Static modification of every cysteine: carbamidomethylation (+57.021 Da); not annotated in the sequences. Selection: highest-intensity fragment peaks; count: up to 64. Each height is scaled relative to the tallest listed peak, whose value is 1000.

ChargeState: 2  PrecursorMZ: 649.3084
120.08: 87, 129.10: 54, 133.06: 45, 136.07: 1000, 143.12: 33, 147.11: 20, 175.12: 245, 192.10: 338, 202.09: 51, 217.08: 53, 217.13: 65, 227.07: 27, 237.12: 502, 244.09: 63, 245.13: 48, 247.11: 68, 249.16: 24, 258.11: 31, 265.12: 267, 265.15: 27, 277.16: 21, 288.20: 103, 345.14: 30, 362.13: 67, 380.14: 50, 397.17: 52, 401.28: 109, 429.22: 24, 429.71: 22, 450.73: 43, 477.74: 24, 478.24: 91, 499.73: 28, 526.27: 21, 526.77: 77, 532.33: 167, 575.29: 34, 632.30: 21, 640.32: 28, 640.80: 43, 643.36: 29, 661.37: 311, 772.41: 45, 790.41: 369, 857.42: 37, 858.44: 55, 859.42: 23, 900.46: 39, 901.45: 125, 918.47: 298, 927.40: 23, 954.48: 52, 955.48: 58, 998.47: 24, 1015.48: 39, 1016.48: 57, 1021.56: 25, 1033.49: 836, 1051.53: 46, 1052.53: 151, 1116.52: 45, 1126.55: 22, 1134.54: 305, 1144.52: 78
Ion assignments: y(1) +R at 175.12, y(2) +I at 288.20, y(3) +L at 401.28, y(4) +M at 532.33, y(5) +E at 661.37, y(6) +E at 790.41, y(7) +Q at 918.47, y(8) +D at 1033.49, y(9) +T at 1134.54, b(2) +YT at 265.12, b(3) +D at 380.14, y(5)-H2O at 643.36, y(7)-H2O at 900.46, y(7)-NH3 at 901.45, y(7)-H2O++ at 450.73, y(8)-H2O at 1015.48, y(8)-NH3 at 1016.48, y(9)-H2O at 1116.52, b(2)-H2O at 247.11, b(3)-H2O at 362.13, a(2) at 237.12, int. TD at 217.08, int. DQ at 244.09, int. QE at 258.11, int. TDQ at 345.14, Imm-Y at 136.07
Interpretation: YTDQEEMLIR
Confidence: 99%
Theoretical neutral mass: 1296.6020 Da
Intensity explained: 73%
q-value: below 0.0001
Organism: Caenorhabditis elegans
Observed mass: 1296.602 Da
Order taken from the database: none

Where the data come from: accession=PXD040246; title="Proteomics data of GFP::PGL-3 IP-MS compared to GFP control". Biological source: Caenorhabditis elegans. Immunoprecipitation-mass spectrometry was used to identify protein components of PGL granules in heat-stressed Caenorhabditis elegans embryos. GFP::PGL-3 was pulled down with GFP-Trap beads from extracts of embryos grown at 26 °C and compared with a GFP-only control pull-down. Experimental condition: material: embryos; treatment: heat stress (26 °C); extract: GFP-Trap immunoprecipitation. Proteins were cut into peptides with trypsin. The instrument was Orbitrap Exploris 480, and the fragmentation method was HCD.